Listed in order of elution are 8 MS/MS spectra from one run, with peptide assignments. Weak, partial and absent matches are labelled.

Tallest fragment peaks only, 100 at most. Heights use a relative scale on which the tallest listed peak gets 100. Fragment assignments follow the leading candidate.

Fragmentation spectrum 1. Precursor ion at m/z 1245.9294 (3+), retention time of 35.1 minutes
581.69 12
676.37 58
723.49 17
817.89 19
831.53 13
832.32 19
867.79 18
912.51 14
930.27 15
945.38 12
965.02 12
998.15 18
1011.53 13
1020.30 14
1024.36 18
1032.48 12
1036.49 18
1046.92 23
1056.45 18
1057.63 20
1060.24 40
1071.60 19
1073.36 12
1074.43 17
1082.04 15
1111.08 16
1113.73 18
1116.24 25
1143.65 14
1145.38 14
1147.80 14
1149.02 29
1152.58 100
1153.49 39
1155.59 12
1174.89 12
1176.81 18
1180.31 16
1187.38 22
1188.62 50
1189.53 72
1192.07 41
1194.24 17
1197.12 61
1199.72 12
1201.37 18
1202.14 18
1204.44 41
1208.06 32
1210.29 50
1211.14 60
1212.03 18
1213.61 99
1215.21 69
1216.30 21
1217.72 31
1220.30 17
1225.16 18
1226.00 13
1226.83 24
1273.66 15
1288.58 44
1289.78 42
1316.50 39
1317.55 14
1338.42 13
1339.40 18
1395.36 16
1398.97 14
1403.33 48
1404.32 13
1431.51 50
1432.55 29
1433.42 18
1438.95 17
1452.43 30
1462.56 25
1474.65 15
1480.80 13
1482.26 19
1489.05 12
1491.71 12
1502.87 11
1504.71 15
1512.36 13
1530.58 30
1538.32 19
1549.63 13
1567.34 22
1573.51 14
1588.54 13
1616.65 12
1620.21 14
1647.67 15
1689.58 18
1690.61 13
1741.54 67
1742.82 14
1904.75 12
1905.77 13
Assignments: {"y21++": 1152.58, "y11": 1189.53, "b21-H2O++": 1215.21, "y6": 676.37, "y22++": 1210.29, "b12": 1431.51, "y25++": 1403.33, "y12": 1288.58, "b18++": 1060.24, "b11": 1316.50, "b25++ or y26++": 1452.43, "b27++": 1530.58, "b12 iso1": 1432.55, "y19++": 1046.92, "y28++": 1567.34, "y8": 832.32, "y30++": 1689.58, "b22++": 1273.66, "b11 iso1": 1317.55, "b16 iso1": 1905.77, "b26++": 1480.80, "b16": 1904.75, "y15 or b29++": 1616.65}
Likeliest peptide: EDIPFQTVEQEDPNVYVDQTVVTQQGVN[Deamidated]GELDK with an M+1 precursor
Probability: 65%

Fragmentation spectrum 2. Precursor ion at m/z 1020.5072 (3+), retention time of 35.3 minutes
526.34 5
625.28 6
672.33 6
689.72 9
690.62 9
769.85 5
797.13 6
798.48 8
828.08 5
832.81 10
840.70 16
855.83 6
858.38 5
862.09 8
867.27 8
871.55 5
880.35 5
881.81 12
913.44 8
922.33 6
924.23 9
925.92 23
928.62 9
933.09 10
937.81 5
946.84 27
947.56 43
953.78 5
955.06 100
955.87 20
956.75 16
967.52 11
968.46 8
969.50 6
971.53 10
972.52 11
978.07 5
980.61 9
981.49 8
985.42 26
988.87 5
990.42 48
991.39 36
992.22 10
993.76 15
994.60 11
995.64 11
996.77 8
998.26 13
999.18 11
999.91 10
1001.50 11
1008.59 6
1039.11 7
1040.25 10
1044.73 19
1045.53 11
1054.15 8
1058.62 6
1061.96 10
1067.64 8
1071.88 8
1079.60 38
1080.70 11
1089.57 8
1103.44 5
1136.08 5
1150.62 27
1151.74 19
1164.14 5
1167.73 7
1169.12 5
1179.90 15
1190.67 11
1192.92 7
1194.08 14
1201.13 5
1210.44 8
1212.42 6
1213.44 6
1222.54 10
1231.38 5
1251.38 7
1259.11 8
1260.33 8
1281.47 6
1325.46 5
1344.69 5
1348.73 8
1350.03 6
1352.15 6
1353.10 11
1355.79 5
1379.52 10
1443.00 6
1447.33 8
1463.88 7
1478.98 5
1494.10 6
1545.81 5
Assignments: {"y16++": 955.06, "y17++": 990.42, "b11": 1079.60, "b12": 1150.62, "b12 iso1": 1151.74, "b11 iso1": 1080.70, "y18++": 1040.25, "y11++": 689.72, "b10": 980.61, "b14": 1348.73, "y13++": 798.48, "b21++": 1067.64, "y19++": 1089.57, "b15": 1463.88, "y14++": 855.83, "y10": 1281.47, "b5": 526.34}
Likeliest peptide: LEIGIGKGLVVAPTN[Deamidated]GC[Carbamidomethyl]PNLEDWDGNYR with an M+1 precursor
Probability: 60%

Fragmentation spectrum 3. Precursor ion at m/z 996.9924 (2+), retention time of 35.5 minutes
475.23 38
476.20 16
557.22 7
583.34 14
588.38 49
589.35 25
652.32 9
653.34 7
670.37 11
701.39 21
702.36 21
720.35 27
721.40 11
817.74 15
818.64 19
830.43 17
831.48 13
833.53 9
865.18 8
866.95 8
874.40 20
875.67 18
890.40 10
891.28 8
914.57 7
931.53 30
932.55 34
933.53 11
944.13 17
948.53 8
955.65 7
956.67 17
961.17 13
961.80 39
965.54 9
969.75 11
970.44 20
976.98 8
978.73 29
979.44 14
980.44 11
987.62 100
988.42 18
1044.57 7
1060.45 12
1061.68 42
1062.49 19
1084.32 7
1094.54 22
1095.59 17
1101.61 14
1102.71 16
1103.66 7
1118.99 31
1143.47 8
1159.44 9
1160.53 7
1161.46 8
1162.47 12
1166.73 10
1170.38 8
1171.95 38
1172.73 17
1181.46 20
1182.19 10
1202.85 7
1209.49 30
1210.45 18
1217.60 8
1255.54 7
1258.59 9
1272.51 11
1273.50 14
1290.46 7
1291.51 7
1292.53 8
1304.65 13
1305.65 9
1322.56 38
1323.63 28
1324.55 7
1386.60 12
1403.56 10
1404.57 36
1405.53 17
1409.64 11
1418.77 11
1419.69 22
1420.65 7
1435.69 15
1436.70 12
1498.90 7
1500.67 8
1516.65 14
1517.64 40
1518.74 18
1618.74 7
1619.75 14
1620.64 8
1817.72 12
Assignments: {"parent-H2O++": 987.62, "y11": 1322.56, "y10": 1209.49, "y11 iso1": 1323.63, "y6": 720.35, "y9": 1094.54, "y6-H2O": 702.36, "y10 iso1": 1210.45, "y15++": 875.67, "y9 iso1": 1095.59, "y12": 1435.69, "y5": 583.34, "y11-H2O": 1304.65, "y12 iso1": 1436.70, "b12": 1409.64, "b6": 670.37, "y6 iso1": 721.40, "b11": 1272.51, "y12-NH3": 1418.77, "y11-H2O iso1": 1305.65, "y7": 833.53, "b6-H2O": 652.32, "b10": 1159.44, "b10 iso1": 1160.53, "b5": 557.22, "b11-NH3": 1255.54}
Likeliest peptide: EIDAQIIDNFIHSDAYK with an M+1 precursor
Probability: 99%
Molecular formula: C89H134N22O30
Matched intensity: 29%

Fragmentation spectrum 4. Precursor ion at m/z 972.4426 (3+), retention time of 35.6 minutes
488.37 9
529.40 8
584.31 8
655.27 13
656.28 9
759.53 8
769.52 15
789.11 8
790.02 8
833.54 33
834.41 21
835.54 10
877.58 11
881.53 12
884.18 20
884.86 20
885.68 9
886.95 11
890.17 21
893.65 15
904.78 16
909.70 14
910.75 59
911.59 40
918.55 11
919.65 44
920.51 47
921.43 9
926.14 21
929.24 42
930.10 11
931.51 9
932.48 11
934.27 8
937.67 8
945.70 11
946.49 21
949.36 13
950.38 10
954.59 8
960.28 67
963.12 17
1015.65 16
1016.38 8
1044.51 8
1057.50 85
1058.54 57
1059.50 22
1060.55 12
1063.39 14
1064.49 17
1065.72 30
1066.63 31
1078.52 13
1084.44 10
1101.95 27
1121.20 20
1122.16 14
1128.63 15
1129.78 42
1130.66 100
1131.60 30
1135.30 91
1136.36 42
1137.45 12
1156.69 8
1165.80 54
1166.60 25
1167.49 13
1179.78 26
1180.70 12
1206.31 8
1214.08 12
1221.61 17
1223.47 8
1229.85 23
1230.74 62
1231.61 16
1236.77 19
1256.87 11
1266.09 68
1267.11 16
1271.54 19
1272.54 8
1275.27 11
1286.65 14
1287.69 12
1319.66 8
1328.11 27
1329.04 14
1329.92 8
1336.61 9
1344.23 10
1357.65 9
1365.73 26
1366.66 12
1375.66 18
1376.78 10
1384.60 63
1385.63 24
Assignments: {"y10": 1135.30, "b25++": 1384.60, "y10 iso1": 1136.36, "b15++": 833.54, "y17++": 926.14, "b16++": 890.17, "b13++": 769.52, "b9": 1063.39, "y8": 949.36, "b6-NH3": 655.27, "y9": 1078.52, "b17++": 918.55, "y8-NH3 or b8-H2O": 932.48, "y4": 488.37, "b11": 1336.61, "y12": 1319.66, "b10-NH3": 1206.31, "b10": 1223.47}
Likeliest peptide: WGQADNYDLC[Carbamidomethyl]LNSGALGEDSC[Carbamidomethyl]VDIIK with an M+2 precursor
Probability: 80%
Other candidates: WGQADNYDLC[Carbamidomethyl]LN[Deamidated]SGALGEDSC[Carbamidomethyl]VDIIK with an M+1 precursor [10%]

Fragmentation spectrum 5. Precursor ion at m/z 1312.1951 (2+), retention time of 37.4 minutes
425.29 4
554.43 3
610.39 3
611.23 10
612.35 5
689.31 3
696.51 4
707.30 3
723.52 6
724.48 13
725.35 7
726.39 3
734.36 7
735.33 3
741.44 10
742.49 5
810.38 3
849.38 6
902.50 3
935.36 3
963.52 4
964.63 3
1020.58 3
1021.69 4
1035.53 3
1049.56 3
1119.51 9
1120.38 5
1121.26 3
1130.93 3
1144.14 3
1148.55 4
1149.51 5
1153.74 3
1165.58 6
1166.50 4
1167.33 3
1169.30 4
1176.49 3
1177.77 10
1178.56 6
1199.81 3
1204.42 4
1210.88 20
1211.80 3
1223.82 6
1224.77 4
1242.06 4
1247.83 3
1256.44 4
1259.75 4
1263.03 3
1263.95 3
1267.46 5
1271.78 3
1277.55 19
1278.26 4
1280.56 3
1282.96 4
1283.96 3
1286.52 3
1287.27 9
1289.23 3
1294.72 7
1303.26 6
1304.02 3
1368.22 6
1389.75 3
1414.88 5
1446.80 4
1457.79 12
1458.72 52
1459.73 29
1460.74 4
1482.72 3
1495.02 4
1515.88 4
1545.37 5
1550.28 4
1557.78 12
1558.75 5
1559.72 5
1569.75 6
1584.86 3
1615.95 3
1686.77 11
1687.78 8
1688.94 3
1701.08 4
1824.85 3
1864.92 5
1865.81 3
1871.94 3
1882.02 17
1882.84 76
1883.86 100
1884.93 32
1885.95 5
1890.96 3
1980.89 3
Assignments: {"y18 iso1": 1883.86, "y18": 1882.84, "y14": 1458.72, "y14 iso1": 1459.73, "b8-NH3": 724.48, "y15": 1557.78, "y16": 1686.77, "y11": 1177.77, "b8": 741.44, "b7-NH3": 611.23, "y22++": 1119.51, "y16 iso1": 1687.78, "y7": 734.36, "b8-NH3 iso1": 725.35, "y8": 849.38, "b12": 1165.58, "y15 iso1": 1558.75, "y18-H2O": 1864.92, "b8 iso1": 742.49, "b7-NH3 iso1": 612.35, "b15": 1446.80, "y9": 963.52, "b12-NH3": 1148.55, "b12 iso1": 1166.50, "b19-H2O": 1871.94, "y18-H2O iso1": 1865.81, "y7 iso1": 735.33, "y9 iso1": 964.63, "a9": 810.38, "b7-H2O": 610.39, "b11-NH3": 1049.56}
Likeliest peptide: QSAVNAGIPVEVPALTLNN[Deamidated]LC[Carbamidomethyl]GSGLK
Probability: 80%

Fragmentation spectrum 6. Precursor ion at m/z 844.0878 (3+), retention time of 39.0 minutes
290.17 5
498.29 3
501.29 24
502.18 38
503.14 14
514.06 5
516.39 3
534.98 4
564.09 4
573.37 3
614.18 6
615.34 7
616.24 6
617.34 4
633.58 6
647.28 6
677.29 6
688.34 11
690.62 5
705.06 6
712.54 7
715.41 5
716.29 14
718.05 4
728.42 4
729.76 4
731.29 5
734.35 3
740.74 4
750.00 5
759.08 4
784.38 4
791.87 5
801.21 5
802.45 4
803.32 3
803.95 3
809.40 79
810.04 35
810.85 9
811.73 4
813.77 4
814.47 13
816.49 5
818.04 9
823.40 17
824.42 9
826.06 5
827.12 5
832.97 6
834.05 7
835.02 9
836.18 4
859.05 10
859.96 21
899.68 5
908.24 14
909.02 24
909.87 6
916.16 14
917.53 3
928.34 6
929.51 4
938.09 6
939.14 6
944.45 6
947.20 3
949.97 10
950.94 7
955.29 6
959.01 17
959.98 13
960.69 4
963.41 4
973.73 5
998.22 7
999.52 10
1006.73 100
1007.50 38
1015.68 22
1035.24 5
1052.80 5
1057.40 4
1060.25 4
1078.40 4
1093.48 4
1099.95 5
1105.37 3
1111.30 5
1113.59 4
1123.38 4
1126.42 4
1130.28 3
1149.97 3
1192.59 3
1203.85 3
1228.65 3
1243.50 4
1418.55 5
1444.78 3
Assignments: {"b19-H2O++": 1006.73, "y4": 501.29, "b19++": 1015.68, "b18++": 959.01, "y16++": 916.16, "y7": 814.47, "b18-H2O++": 949.97, "b16++": 859.05, "y2": 290.17, "y6": 715.41, "y10": 1113.59, "b5": 498.29}
Likeliest peptide: NAQIASDFLQDN[Deamidated]VDALVTIPNDR
Probability: 70%
Other candidates: NAQIASDFLQ[Deamidated]DNVDALVTIPNDR [15%]

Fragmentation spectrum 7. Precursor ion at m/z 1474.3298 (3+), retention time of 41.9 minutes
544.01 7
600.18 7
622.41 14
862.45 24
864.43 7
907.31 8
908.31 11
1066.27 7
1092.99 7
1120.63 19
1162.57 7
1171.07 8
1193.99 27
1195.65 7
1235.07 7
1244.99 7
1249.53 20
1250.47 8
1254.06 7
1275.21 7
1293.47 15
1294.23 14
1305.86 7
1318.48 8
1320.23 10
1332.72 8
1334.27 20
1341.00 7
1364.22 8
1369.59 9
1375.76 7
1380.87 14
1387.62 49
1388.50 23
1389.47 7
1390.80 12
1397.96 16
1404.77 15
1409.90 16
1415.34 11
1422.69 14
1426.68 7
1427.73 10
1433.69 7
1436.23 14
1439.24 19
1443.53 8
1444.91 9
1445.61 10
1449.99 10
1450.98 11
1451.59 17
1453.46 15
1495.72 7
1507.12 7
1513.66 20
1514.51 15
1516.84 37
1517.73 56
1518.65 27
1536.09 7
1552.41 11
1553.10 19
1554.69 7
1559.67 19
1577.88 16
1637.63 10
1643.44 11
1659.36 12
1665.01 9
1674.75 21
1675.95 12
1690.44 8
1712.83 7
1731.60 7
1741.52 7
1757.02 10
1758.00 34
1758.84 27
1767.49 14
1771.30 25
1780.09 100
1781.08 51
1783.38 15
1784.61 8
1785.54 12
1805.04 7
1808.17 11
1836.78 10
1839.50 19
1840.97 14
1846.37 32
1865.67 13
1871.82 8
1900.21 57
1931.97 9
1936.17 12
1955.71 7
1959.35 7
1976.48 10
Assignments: {"y32++": 1780.09, "b33++": 1900.21, "y27++": 1517.73, "b12": 1387.62, "b30++": 1758.00, "y22++": 1193.99, "b7": 862.45, "b12 iso1": 1388.50, "y14": 1513.66, "y12": 1249.53, "y11": 1120.63, "y28++": 1553.10, "b27-H2O++": 1577.88, "y25++": 1404.77, "y14 iso1": 1514.51, "y6": 622.41, "b25-H2O++": 1445.61, "y33++": 1836.78, "b12-H2O": 1369.59, "y9": 907.31, "b16": 1871.82, "y12 iso1": 1250.47, "y20++": 1092.99, "y14-H2O": 1495.72, "y16++": 864.43}
Likeliest peptide: EDLFDELPLDEAPEEEYSDNN[Deamidated]LDDVTYENVDAVSLGAFK
Probability: 50%
Other candidates: EDLFDELPLDEAPEEEYSDN[Deamidated]NLDDVTYENVDAVSLGAFK [35%]

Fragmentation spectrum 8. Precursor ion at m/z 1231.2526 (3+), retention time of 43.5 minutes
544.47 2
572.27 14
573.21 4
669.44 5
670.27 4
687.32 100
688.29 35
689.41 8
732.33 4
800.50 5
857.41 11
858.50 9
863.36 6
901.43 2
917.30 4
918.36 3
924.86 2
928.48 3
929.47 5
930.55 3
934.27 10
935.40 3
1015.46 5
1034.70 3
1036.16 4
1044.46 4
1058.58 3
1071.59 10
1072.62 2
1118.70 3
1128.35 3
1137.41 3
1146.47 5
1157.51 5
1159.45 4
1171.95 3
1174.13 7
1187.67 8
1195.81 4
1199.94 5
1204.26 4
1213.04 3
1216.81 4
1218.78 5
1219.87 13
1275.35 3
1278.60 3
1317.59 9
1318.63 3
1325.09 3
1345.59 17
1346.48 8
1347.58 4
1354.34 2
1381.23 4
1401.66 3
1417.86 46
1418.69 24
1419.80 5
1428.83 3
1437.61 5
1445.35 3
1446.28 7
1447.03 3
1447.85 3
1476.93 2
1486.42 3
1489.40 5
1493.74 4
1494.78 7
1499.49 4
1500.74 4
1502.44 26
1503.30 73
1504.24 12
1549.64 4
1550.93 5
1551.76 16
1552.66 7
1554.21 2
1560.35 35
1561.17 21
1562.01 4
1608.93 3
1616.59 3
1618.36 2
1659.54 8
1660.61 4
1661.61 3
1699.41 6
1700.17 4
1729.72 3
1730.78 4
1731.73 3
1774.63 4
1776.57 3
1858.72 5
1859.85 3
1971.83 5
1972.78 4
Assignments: {"y6": 687.32, "b25++": 1417.86, "y6 iso1": 688.29, "y28++": 1560.35, "b27++ or y27-H2O++": 1502.44, "b12": 1345.59, "b5": 572.27, "y8": 857.41, "b19++": 1071.59, "y12": 1317.59, "b21++": 1187.67, "b12 iso1": 1346.48, "y7": 800.50, "b8": 929.47, "y11": 1157.51, "b17": 1971.83, "b10": 1159.45, "b9": 1044.46, "b17 iso1": 1972.78, "y14": 1549.64, "y9": 928.48, "b15": 1729.72, "b23++": 1325.09, "b8 iso1": 930.55, "y12 iso1": 1318.63}
Likeliest peptide: MDVLLPLFDDADPTWELVAMTC[Carbamidomethyl]DNAGIPNTVEK with an M+1 precursor
Probability: 90%
Molecular formula: C162H252N38O54S3
Matched intensity: 46%

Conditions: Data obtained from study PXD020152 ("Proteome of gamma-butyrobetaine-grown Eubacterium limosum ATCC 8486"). Sample source (organism): Eubacterium limosum. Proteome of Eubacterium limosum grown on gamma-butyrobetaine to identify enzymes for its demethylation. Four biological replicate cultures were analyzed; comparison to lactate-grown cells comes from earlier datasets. Enzyme: trypsin. Instrument used: Orbitrap Fusion. The fragment scans are low resolution (about ±0.5 m/z).